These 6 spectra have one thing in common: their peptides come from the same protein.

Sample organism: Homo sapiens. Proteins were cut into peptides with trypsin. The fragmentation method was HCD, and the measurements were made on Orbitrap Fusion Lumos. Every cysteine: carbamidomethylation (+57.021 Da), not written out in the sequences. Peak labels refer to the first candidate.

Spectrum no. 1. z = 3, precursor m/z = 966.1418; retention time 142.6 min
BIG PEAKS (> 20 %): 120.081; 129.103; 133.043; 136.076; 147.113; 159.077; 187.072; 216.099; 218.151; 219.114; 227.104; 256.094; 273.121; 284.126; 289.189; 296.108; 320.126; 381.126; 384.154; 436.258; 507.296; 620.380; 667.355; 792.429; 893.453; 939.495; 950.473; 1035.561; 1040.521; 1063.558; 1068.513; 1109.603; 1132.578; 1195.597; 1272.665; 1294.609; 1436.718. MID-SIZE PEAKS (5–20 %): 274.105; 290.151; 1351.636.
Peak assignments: {"y(1)+": 147.113, "y(2)+": 218.151, "y(3)+": 289.189, "y(4)+": 436.258, "y(5)+": 507.296, "y(6)+": 620.380, "y(8)+": 792.429, "y(9)+": 939.495, "y(11)+": 1109.603, "y(12)+": 1272.665, "b(2)+": 187.072, "b(3)+": 274.105, "b(10)+": 1068.513, "b(12)+": 1294.609, "b(13)+": 1351.636, "y(1)-H2O+": 129.103, "y(10)-NH3+": 1035.561, "b(3)-H2O+": 256.094, "b(4)-H2O+": 384.154, "a(2)+": 159.077, "a(10)+": 1040.521, "internal SQ": 216.099, "internal AF": 219.114, "internal PE": 227.104, "internal PEG": 284.126, "internal AFA": 290.151, "internal FGD": 320.126, "internal CYG": 381.126, "internal PVERAN": 667.355, "Imm-F": 120.081, "Imm-C(cam)": 133.043, "Imm-Y": 136.076}
Proposed peptide: DASQPVERANPEGLCYGLFGDLAFAAK
Match confidence: high, 99%

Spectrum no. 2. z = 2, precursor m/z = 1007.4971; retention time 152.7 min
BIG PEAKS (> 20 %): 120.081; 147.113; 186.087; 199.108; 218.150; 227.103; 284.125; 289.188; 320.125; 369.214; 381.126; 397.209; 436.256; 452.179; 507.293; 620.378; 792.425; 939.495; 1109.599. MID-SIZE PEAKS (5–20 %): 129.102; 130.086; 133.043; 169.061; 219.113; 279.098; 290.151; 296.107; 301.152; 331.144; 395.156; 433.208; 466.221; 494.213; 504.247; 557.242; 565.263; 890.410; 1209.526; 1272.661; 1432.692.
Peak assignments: {"y(1)+": 147.113, "y(2)+": 218.150, "y(3)+": 289.188, "y(4)+": 436.256, "y(5)+": 507.293, "y(6)+": 620.378, "y(8)+": 792.425, "y(9)+": 939.495, "y(11)+": 1109.599, "y(12)+": 1272.661, "y(13)+": 1432.692, "b(2)+": 186.087, "y(1)-H2O+": 129.102, "y(1)-NH3+": 130.086, "b(2)-NH3+": 169.061, "b(4)-NH3+": 395.156, "b(5)-NH3+": 452.179, "b(6)-NH3+": 565.263, "internal PE-CO": 199.108, "internal AF": 219.113, "internal PE": 227.103, "internal PEG": 284.125, "internal AFA": 290.151, "internal FGD": 320.125, "internal GLC": 331.144, "internal PEGL": 397.209, "internal LFGD": 433.208, "internal PEGLC": 557.242, "Imm-F": 120.081, "Imm-C(cam)": 133.043}
Proposed peptide: ANPEGLCYGLFGDLAFAAK
Match confidence: high, 99%

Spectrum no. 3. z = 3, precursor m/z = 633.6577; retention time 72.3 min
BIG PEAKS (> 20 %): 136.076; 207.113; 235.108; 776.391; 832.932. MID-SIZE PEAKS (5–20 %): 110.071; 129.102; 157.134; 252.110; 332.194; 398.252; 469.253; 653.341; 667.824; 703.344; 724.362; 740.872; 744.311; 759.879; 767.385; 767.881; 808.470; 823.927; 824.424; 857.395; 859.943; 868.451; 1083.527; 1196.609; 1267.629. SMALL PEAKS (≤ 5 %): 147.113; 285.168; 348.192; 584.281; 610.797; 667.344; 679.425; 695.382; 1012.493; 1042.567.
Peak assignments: {"y(1)+": 147.113, "y(3)+": 332.194, "y(4)+": 469.253, "y(5)+": 584.281, "y(6)+": 744.311, "y(7)+": 857.395, "y(13)++": 740.872, "y(14)++": 776.391, "y(15)++": 832.932, "y(16)++": 868.451, "b(2)+": 235.108, "b(3)+": 348.192, "b(10)+": 1042.567, "y(1)-H2O+": 129.102, "y(14)-H2O++": 767.385, "y(14)-NH3++": 767.881, "y(15)-H2O++": 823.927, "y(15)-NH3++": 824.424, "y(16)-NH3++": 859.943, "a(2)+": 207.113, "internal HN": 252.110, "internal AGR": 285.168, "internal LAGR": 398.252, "Imm-H": 110.071, "Imm-Y": 136.076}
Proposed peptide: YALAGRPLAELCDHNAK
Match confidence: high, 99%

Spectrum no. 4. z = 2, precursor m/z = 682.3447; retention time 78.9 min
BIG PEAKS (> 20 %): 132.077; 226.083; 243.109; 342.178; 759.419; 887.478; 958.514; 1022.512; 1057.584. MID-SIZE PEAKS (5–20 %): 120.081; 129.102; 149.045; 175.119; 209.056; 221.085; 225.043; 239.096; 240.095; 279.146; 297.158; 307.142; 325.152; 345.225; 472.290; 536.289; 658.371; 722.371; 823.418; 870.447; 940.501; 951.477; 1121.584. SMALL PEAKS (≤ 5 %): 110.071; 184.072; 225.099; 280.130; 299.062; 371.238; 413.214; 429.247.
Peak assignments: {"y(1)+": 175.119, "y(4)+": 536.289, "y(5)+": 722.371, "y(6)+": 823.418, "y(7)+": 951.477, "y(8)+": 1022.512, "y(9)+": 1121.584, "b(2)+": 243.109, "b(3)+": 342.178, "b(4)+": 413.214, "y(4)-CH4SO+": 472.290, "y(5)-CH4SO+": 658.371, "y(6)-CH4SO+": 759.419, "y(7)-CH4SO+": 887.478, "y(8)-CH4SO+": 958.514, "y(9)-CH4SO+": 1057.584, "b(2)-H2O+": 225.099, "b(2)-NH3+": 226.083, "b(3)-NH3+": 325.152}
Proposed peptide: NQVAQTWTM[+15.9949]LR
Match confidence: high, 99%

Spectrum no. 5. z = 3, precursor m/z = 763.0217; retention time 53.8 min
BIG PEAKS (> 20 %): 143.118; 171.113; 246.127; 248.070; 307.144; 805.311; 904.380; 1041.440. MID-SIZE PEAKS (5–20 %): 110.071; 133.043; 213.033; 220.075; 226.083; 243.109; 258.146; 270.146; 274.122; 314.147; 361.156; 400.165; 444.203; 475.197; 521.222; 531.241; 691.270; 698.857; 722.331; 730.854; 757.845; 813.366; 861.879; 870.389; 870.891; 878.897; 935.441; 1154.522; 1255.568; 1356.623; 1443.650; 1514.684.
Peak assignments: {"y(2)+": 307.144, "y(3)+": 444.203, "y(4)+": 531.241, "y(5)+": 691.270, "y(6)+": 805.311, "y(7)+": 904.380, "y(8)+": 1041.440, "y(8)++": 521.222, "y(9)+": 1154.522, "y(10)+": 1255.568, "y(11)+": 1356.623, "y(12)+": 1443.650, "y(12)++": 722.331, "y(13)+": 1514.684, "y(13)++": 757.845, "y(16)++": 935.441, "b(2)+": 171.113, "b(3)+": 258.146, "y(14)-NH3++": 813.366, "b(4)-H2O+": 400.165, "b(16)-NH3++": 870.389, "a(2)+": 143.118, "internal SC-CO": 220.075, "internal NQ": 243.109, "internal CL-CO": 246.127, "internal SC": 248.070, "internal CL": 274.122, "internal NQA": 314.147, "internal SCL": 361.156, "internal SCLN": 475.197, "Imm-H": 110.071, "Imm-C(cam)": 133.043, "b(16)-NH3++ 13C": 870.891}
Proposed peptide: AVSCLNQASTTLHVNCSHCK
Match confidence: high, 99%

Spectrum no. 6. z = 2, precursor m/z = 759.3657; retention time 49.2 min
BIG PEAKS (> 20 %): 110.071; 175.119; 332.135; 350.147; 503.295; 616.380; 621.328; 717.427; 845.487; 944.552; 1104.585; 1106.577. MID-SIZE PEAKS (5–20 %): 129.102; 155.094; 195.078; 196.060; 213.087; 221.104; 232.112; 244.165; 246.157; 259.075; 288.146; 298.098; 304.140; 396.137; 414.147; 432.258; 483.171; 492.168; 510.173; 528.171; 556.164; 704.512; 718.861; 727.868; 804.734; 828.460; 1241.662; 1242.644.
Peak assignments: {"y(1)+": 175.119, "y(2)+": 246.157, "y(4)+": 432.258, "y(5)+": 503.295, "y(6)+": 616.380, "y(7)+": 717.427, "y(8)+": 845.487, "y(9)+": 944.552, "y(10)+": 1104.585, "y(11)++": 621.328, "b(3)+": 414.147, "y(8)-NH3+": 828.460, "b(2)-CH4SO+": 213.087, "b(2)-H2O+": 259.075, "b(3)-CH4SO+": 350.147, "b(3)-H2O+": 396.137, "b(4)-H2O+": 556.164, "internal HC": 298.098, "Imm-H": 110.071}
Proposed peptide: EM[+15.9949]HCVQTIASVAR
Match confidence: high, 99%

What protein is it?
GATOR2 complex protein WDR24 (WDR24, Q96S15).

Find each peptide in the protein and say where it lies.
EMHCVQTIASVAR (244-256), DASQPVERANPEGLCYGLFGDLAFAAK (330-356), ANPEGLCYGLFGDLAFAAK (338-356), YALAGRPLAELCDHNAK (419-435), NQVAQTWTMLR (443-453), AVSCLNQASTTLHVNCSHCK (704-723).

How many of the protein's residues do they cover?
11% coverage, from 88 of 790 residues.